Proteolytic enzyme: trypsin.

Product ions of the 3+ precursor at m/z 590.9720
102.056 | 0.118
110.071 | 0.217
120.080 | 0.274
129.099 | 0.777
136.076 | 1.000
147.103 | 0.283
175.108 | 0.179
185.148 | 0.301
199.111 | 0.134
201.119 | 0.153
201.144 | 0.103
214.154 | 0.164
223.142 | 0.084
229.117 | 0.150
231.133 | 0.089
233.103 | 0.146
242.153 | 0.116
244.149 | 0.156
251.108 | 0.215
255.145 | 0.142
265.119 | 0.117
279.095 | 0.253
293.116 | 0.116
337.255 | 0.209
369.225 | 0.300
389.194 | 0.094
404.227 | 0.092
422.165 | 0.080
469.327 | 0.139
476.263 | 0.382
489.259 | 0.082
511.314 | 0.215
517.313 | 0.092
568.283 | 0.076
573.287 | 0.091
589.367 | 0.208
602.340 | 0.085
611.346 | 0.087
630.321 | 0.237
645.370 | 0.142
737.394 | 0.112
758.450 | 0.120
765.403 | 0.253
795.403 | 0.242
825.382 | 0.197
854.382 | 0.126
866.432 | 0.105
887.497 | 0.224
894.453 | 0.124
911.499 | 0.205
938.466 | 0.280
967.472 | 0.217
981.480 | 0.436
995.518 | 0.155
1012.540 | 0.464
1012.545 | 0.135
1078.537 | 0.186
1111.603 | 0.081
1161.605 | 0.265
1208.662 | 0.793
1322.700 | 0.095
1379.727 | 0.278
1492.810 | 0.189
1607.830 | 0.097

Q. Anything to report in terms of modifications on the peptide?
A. No, there is none to report.

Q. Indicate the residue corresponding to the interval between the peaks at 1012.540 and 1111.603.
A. Delta = 99.063; match: valine (V) (residue mass 99.068).

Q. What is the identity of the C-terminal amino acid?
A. Residue: arginine (R).

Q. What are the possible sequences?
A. YDIGNPVTGDKLEPPR (99%)

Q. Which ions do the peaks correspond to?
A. 102.06 -> imm. E, 136.08 -> imm. Y, 255.15 -> y(2)-NH3, 279.10 -> b(2), 369.23 -> y(3), 611.35 -> y(5), 795.40 -> y(15)-H2O^2, 894.45 -> y(8)-NH3, 911.50 -> y(8), 995.52 -> y(9)-NH3, 1012.54 -> y(9), 1111.60 -> y(10), 1208.66 -> y(11), 1322.70 -> y(12), 1379.73 -> y(13), 1492.81 -> y(14), 1607.83 -> y(15)
Probable second peptide in the scan: TPSEYIQWR, 2+, precursor 590.29. Ions: 489.26 -> y(3), 602.34 -> y(4), 765.40 -> y(5), 981.48 -> y(7), 1078.54 -> y(8)